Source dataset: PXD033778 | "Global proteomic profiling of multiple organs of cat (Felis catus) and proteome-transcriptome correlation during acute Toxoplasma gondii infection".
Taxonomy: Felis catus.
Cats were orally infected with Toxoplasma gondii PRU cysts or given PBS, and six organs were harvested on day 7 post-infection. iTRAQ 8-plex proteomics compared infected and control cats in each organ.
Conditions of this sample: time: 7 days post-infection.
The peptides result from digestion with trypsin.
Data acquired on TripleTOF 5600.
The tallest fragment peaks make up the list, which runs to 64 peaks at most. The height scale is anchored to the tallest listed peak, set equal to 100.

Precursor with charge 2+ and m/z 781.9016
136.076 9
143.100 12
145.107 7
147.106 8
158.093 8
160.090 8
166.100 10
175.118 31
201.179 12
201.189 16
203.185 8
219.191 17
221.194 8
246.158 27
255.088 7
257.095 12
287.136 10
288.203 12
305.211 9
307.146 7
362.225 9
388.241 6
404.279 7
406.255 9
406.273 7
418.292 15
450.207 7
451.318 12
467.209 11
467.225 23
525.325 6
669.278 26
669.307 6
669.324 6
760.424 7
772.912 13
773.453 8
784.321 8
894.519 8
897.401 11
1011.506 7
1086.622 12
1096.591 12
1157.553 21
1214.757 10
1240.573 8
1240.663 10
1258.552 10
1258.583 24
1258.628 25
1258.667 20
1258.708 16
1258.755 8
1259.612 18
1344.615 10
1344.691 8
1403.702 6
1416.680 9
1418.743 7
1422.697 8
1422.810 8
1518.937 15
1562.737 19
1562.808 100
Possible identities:
1. [iTRAQ8plex]-TFLLDSDYER, probability 99%
Monoisotopic mass: 1561.7931 Da; Mass error: -2.8 ppm; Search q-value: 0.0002; Neutral mass: 1561.789 Da
Ions assigned:
- y1, 175.118
- y3, 467.225
- y5, 669.278
- y6, 784.321
- y7, 897.401
- y9, 1157.553
- b1, 406.255
- b5, 894.519
- b7, 1096.591
- y1-NH3, 158.093
- y2-NH3, 287.136
- y3-NH3, 450.207
- a2, 525.325
- prec-H2O²⁺, 772.912
- prec, 1562.808
- imm. Y, 136.076
- tag ion, 305.211